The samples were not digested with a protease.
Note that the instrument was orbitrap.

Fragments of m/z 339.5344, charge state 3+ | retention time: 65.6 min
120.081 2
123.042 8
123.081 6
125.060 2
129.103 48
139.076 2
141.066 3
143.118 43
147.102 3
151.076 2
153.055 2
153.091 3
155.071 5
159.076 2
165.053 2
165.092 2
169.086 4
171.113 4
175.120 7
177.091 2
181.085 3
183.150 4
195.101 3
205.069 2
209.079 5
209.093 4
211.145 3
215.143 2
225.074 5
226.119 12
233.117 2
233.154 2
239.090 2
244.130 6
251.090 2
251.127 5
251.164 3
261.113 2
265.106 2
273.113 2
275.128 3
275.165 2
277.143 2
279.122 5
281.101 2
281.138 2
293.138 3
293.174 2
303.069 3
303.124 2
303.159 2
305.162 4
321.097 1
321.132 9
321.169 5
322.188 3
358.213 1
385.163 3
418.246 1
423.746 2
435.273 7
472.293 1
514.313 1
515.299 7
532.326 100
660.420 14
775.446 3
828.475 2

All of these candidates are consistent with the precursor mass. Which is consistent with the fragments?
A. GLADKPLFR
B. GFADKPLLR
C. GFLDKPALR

Which one? A, GLADKPLFR.

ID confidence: very strong
Peak annotations:
  175.12 y1 +R
  322.19 y2 +F
  435.27 y3 +L
  532.33 y4 +P
  660.42 y5 +K
  775.45 y6 +D
  423.75 y7²⁺ +A
  171.11 b2 +GL
  305.16 y2-NH3
  418.25 y3-NH3
  514.31 y4-H2O
  515.30 y4-NH3
  828.48 y7-H2O
  143.12 a2
  183.15 int PL-CO
  211.15 int PL
  244.13 int DK
  358.21 int PLF
  120.08 imm(F)